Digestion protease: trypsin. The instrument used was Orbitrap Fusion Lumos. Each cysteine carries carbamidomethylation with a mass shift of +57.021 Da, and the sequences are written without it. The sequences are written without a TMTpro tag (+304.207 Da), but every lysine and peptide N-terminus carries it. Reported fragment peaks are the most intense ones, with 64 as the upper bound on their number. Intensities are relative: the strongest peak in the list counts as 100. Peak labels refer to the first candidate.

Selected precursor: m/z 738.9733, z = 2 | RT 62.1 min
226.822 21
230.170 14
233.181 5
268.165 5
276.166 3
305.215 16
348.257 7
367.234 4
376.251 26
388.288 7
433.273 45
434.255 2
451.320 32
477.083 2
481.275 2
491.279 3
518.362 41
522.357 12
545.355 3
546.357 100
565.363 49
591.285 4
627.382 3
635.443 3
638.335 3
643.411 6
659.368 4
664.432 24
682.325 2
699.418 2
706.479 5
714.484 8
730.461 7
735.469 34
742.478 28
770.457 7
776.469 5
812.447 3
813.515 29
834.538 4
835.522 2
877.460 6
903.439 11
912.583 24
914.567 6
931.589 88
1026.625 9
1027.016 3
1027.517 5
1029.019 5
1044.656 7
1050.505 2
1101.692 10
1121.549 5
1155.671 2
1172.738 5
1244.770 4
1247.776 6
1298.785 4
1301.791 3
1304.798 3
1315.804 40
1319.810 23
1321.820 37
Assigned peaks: y_1 +K at 451.320, y_2 +N at 565.363, y_3 +V at 664.432, y_4 +A at 735.469, y_5 +V at 834.538, y_6 +P at 931.589, y_8 +GL at 1101.692, b_1 +A at 376.251, b_2 +G at 433.273, b_3 +L at 546.357, b_4 +P at 643.411, b_5 +V at 742.478, b_6 +A at 813.515, b_7 +V at 912.583, b_8 +N at 1026.625, y_6-NH3 at 914.567, a_1 at 348.257, a_3 at 518.362, a_5 at 714.484, precursor-NH3++ at 730.461, int. GLP at 268.165, int. GLPV at 367.234, int. PVAVN at 481.275, cleaved tag at 305.215
Assignment: AGLPVAVNK, probability 0.99
Mods: only the fixed ones
Matched intensity: 68%
Precursor neutral mass: 1475.932 Da
Order not fixed by the main ion series: none